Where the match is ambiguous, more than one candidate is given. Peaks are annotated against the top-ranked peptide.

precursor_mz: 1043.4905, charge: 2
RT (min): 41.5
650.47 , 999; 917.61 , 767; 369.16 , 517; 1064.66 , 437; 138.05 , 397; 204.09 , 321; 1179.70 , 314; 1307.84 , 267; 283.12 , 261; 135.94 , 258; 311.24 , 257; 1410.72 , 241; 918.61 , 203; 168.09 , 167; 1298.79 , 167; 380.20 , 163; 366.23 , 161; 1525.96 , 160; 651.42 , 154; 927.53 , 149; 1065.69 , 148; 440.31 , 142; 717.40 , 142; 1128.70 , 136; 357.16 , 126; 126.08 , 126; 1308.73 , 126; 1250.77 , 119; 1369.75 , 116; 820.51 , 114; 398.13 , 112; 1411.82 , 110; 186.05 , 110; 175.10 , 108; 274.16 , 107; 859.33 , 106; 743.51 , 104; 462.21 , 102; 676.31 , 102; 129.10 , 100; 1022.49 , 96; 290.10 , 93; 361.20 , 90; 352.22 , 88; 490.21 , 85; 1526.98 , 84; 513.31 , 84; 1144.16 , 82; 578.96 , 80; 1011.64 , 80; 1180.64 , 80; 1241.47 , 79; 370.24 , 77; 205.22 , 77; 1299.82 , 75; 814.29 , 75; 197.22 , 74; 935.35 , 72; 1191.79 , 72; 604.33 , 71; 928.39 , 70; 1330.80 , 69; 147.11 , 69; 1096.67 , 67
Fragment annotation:
mz,ion
175.10,y1
283.12,a2
311.24,b2
352.22,y3-NH3
369.16,y3
380.20,b3-H2O
398.13,b3
440.31,y4
650.47,y6
651.42,y6 isotope
676.31,b5
820.51,y8
917.61,y9
918.61,y9 isotope
1022.49,b9
1064.66,y10
1065.69,y10 isotope
1179.70,y11
1180.64,y11 isotope
1250.77,y12
1307.84,y13
1308.73,y13 isotope
1410.72,y14
1411.82,y14 isotope
Possible identities:
1) YFSYDCGADFPGIPLAPPR (confidence 99%)
Modifications: none
Elemental formula: C98H136N22O27S
Theoretical neutral mass: 2084.9666 Da
Mass error: -0.1 ppm
Explained intensity: 56%
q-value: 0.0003
Taxon: Mus musculus
Neutral mass: 2084.966 Da
Order not fixed by the main ion series: Y1-F2, Y4-D5, G12-I13, P14-L15

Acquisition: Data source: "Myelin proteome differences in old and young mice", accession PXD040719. The origin of the sample is Mus musculus. Conditions of this sample: strain: C57BL/6J; material: sciatic nerve myelin fraction (pooled nerves); extract: myelin isolated by sucrose gradient ultracentrifugation. Protein digestion was performed with trypsin. Precursors were fragmented using HCD; instrument: Orbitrap Fusion Lumos. Fragment tolerance: 0.5 m/z.